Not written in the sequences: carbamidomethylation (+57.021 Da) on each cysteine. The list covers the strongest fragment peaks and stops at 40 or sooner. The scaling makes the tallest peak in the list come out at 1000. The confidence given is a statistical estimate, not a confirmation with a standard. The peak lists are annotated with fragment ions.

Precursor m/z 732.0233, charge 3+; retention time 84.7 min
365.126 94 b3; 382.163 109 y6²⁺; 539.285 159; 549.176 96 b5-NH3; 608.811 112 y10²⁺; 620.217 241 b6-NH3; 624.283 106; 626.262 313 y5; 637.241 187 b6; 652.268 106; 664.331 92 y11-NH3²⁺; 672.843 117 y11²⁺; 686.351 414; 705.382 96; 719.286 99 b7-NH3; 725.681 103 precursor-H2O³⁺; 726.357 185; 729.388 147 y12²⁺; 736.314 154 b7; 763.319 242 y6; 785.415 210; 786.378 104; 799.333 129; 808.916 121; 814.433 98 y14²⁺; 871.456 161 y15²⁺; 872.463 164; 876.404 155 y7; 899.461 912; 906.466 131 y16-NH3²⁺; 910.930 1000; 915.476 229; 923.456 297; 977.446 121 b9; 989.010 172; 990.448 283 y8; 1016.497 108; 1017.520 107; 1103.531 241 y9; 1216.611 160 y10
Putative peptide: CGFSNAVLQILNLHGCDFK selected as M+1
Conf.: good
Modified residues: only the fixed ones
Elemental formula: C96H149N27O28S2
Share of listed intensity explained: 43%
Stretches of unproven order: C1-F3, G15-K19

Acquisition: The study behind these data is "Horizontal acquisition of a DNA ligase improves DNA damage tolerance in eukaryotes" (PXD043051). Origin (species): Adineta vaga. Digested with trypsin. For these measurements the instrument was timsTOF Pro.